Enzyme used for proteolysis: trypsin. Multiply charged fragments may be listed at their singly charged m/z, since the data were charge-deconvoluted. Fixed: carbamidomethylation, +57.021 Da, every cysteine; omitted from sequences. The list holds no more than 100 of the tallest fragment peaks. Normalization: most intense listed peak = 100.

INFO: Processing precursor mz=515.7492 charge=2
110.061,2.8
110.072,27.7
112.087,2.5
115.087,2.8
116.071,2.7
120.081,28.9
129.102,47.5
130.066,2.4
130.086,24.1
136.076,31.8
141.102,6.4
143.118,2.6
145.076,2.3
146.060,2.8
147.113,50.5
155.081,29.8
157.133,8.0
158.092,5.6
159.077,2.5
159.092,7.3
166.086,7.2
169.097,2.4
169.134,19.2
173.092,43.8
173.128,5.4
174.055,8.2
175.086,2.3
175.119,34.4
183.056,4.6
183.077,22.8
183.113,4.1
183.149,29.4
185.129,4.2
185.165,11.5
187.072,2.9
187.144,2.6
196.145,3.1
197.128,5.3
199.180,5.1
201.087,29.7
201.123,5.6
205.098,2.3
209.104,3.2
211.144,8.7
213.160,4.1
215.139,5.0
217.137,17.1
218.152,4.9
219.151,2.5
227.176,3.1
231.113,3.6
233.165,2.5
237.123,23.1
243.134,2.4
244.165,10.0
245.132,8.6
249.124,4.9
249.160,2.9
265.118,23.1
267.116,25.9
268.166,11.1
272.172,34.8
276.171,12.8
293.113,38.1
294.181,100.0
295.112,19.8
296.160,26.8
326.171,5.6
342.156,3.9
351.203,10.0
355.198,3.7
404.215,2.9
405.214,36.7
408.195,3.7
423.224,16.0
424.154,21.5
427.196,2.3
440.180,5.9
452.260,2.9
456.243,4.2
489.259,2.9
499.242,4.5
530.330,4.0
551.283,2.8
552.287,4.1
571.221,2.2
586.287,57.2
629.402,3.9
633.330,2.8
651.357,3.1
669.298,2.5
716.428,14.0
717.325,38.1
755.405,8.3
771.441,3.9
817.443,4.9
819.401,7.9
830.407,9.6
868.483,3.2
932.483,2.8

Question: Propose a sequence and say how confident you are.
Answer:
1) EALMYEFK	almost certain

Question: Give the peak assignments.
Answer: [(147.113, "y1"), (294.181, "y2"), (423.224, "y3"), (586.287, "y4"), (717.325, "y5"), (830.407, "y6"), (201.087, "b2"), (129.102, "y1-H2O"), (130.086, "y1-NH3"), (276.171, "y2-H2O"), (405.214, "y3-H2O"), (183.077, "b2-H2O"), (296.160, "b3-H2O"), (427.196, "b4-H2O"), (173.092, "a2"), (157.133, "internal AL-CO"), (185.129, "internal AL"), (217.137, "internal LM-CO"), (245.132, "internal LM"), (265.118, "internal YE-CO"), (267.116, "internal MY-CO"), (293.113, "internal YE"), (295.112, "internal MY"), (408.195, "internal LMY"), (424.154, "internal MYE"), (440.180, "internal YEF"), (571.221, "internal MYEF"), (120.081, "imm(F)"), (136.076, "imm(Y)")]